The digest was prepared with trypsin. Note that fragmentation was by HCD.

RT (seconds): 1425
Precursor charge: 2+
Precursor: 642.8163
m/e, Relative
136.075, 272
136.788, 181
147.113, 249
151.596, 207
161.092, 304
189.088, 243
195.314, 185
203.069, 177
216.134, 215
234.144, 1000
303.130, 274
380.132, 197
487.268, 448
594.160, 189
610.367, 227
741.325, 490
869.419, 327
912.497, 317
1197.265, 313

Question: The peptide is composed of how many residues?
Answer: A total of 11 residues.

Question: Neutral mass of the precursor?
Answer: With 1.00728 as the proton mass, (m/z − 1.00728) × 2 = 1283.618 Da.

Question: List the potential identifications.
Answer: TSNIKNMFDSK
Match confidence: 99%
Competing matches: none close

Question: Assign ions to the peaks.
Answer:
147.113: y1
161.092: a2
189.088: b2
216.134: y2-H2O
234.144: y2
303.130: b3
487.268: int(IKNM)
741.325: y6
869.419: y7

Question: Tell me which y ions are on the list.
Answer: y1, y2, y6 and y7.